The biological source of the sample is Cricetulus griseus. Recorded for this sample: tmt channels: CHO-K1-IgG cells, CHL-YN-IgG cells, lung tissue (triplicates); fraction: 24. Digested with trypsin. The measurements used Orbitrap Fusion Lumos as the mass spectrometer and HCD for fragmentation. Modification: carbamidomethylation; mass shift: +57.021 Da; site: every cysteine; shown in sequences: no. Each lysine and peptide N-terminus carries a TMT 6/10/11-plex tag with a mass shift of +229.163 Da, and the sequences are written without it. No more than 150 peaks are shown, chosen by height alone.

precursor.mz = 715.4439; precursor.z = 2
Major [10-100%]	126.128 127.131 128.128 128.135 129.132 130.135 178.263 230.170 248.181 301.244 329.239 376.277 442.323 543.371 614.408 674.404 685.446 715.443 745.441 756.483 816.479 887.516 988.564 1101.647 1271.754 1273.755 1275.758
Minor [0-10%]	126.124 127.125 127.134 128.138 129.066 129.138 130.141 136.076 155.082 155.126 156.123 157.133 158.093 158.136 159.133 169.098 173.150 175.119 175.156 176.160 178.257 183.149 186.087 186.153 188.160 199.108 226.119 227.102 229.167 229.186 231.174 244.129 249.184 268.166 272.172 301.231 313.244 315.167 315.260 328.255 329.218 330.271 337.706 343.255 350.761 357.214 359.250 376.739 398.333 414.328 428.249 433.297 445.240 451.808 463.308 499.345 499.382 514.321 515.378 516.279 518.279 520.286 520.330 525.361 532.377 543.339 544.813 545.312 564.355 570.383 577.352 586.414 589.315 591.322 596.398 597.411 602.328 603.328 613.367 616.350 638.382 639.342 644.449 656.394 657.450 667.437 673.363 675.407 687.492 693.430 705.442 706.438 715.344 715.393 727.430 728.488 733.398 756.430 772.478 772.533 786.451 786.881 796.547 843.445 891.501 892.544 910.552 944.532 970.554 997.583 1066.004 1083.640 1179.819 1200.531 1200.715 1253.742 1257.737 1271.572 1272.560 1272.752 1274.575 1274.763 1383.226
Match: VLTAAAPGSGK
Chance of being right: 99%
Theoretical neutral mass: 1428.8706 Da
Precursor error: +1.8 ppm
Cleavages seen: 10 of 10
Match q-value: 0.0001
Protein's organism: Cricetulus griseus
Observed mass: 1428.873 Da
Fragment ions:
  376.277 y1
  433.297 y2
  520.330 y3
  577.352 y4
  674.404 y5
  337.706 y5++
  745.441 y6
  816.479 y7
  887.516 y8
  988.564 y9
  1101.647 y10
  329.239 b1
  442.323 b2
  543.371 b3
  614.408 b4
  685.446 b5
  756.483 b6
  910.552 b8
  997.583 b9
  359.250 y1-NH3
  656.394 y5-H2O
  727.430 y6-H2O
  970.554 y9-H2O
  1083.640 y10-H2O
  525.361 b3-H2O
  596.398 b4-H2O
  667.437 b5-H2O
  892.544 b8-H2O
  301.244 a1
  414.328 a2
  515.378 a3
  586.414 a4
  657.450 a5
  728.488 a6
  706.438 parent-H2O++
  715.443 parent++
  155.082 internal PG
  169.098 internal AP
  226.119 internal APG
  244.129 internal TAA
  315.167 internal TAAA
  357.214 internal LTAA
  230.170 cleaved tag
  126.124 reporter
  126.128 reporter
  127.125 reporter
  127.131 reporter
  127.134 reporter
  128.128 reporter
  128.135 reporter
  128.138 reporter
  129.132 reporter
  129.138 reporter
  130.135 reporter
  130.141 reporter
  231.174 cleaved tag M+1
  675.407 y5 M+1